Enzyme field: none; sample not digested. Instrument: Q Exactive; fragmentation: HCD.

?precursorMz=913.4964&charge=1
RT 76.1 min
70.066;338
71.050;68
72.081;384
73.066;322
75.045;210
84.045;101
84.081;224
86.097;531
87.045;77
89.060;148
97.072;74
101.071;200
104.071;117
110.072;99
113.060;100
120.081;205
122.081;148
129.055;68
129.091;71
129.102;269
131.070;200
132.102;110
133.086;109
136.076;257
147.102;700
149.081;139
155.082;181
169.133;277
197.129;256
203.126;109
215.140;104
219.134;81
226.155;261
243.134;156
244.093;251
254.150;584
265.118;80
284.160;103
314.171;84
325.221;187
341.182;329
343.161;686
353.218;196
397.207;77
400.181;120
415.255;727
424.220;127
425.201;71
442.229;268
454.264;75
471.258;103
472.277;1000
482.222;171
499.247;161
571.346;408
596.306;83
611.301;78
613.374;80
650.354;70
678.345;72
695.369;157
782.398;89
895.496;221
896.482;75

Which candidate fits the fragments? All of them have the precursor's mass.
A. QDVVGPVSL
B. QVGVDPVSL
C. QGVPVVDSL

Option: A; peptide: QDVVGPVSL. Counting the matched b and y ions gives 12 for A, 7 for B and 4 for C.

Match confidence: confident
Matched peaks:
472.28  y5
415.26  y4
343.16  b3
254.15  int. VGP
86.10  imm. L/I
571.35  y6
72.08  imm. V
70.07  imm. P
341.18  int. GPVS
169.13  int. PV-CO
442.23  b4
197.13  int. PV
244.09  b2
895.50  p-H2O
101.07  a1
353.22  int. VVGP
155.08  int. GP
482.22  b5-NH3
499.25  b5
695.37  b7
424.22  b4-H2O
132.10  y1
471.26  a5
284.16  int. PVS
84.05  imm. Q-NH3
782.40  b8
314.17  int. DVV
596.31  b6
219.13  y2
454.26  y5-H2O
678.35  b7-NH3
425.20  b4-NH3